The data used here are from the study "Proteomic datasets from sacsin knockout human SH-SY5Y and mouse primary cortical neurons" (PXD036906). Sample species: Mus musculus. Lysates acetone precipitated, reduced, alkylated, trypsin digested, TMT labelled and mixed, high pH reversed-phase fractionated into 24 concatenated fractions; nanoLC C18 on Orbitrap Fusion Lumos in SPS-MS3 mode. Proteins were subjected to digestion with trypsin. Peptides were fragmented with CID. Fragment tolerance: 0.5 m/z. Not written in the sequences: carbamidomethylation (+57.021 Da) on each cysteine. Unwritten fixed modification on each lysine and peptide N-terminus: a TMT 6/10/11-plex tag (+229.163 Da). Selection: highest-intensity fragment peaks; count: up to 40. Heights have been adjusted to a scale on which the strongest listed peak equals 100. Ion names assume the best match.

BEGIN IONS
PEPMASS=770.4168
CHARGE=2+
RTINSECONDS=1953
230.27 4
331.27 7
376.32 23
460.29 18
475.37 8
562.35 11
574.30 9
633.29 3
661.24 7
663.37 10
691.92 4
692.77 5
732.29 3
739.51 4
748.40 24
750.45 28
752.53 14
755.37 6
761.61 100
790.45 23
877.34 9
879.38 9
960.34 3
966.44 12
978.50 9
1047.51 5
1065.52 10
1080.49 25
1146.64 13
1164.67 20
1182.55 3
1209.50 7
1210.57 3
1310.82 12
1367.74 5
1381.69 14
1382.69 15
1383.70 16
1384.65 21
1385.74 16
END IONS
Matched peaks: 331.27 = b(1), 376.32 = y(1), 460.29 = b(2), 475.37 = y(2), 562.35 = y(3), 574.30 = b(3), 633.29 = a(4), 661.24 = b(4), 663.37 = y(4), 732.29 = y(5)-H2O, 750.45 = y(5), 761.61 = p-H2O 2+, 790.45 = b(5), 877.34 = b(6), 879.38 = y(6), 960.34 = b(7)-H2O, 966.44 = y(7), 978.50 = b(7), 1047.51 = b(8)-H2O, 1065.52 = b(8), 1080.49 = y(8), 1146.64 = b(9)-H2O, 1164.67 = b(9), 1209.50 = y(9), 1210.57 = y(9) M+1
ID: TENSESTSVK (99%)
Modifications: only the fixed ones
Explained intensity: 70%
Bonds covered: 9 of 9
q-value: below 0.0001
Taxon: Mus musculus